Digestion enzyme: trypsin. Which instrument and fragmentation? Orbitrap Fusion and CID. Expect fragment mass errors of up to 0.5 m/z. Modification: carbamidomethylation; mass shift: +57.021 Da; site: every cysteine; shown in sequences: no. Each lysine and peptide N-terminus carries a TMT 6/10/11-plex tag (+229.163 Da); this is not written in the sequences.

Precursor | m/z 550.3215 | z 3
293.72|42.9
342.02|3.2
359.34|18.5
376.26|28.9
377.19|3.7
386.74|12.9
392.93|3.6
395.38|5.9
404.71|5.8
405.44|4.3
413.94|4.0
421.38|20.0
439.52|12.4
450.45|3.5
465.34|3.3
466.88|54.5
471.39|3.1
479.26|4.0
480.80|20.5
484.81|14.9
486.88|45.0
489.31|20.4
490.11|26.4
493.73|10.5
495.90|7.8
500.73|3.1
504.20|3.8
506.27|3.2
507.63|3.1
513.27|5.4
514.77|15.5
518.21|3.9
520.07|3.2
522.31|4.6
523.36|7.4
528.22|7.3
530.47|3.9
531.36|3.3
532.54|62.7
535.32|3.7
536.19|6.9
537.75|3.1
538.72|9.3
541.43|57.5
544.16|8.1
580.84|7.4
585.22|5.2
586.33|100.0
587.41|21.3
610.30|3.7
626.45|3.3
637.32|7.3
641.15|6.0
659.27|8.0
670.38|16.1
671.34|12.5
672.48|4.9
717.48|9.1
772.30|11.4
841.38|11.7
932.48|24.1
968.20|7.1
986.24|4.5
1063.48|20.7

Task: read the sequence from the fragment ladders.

For the precursor at m/z 550.3215 in charge state 3+, the neutral mass is 1647.943 Da.

y series, read from the C-terminus, starting from water plus a proton (19.018):
y1 376.26: +357.24 = K(+229.16)
y2 489.31: +113.05 = L/I
y3 586.33: +97.02 = P
y4 717.48: +131.15 = M
Interval from the last y ion to the full peptide (MH+): 931.47 = a gap (residues unknown)

b ladder as read from the N-terminus, with a proton (1.007) as the base:
b ion 659.27: +658.26 = a gap (residues unknown)
b ion 772.30: +113.03 = L/I
b ion 932.48: +160.18 = C(+57.02)
b ion 1063.48: +131.00 = M
MH+ - H2O - last b ion: 567.46 = a gap (residues unknown)

The steps fix [658.26]LCMPLK, where a mass stands for residues that they leave open. Mass does not tell L from I, so L stands for either.

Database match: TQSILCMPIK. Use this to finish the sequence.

(+229.16)-TQSI weighs 658.385, for the gap of 658.26.
Peptide mass: 1647.946 Da (calculated).

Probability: 99%
Identified fragments: 293.72 = y3²⁺ | 359.34 = y4²⁺ | 376.26 = y1 | 377.19 = y1 iso1 | 386.74 = b5²⁺ | 439.52 = y5²⁺ | 466.88 = b6²⁺ | 489.31 = y2 | 495.90 = y6²⁺ | 518.21 = a3 | 528.22 = b3-H2O | 532.54 = b7²⁺ | 580.84 = b8²⁺ | 586.33 = y3 | 587.41 = y3 iso1 | 637.32 = b9²⁺ | 659.27 = b4 | 717.48 = y4 | 772.30 = b5 | 932.48 = b6 | 1063.48 = b7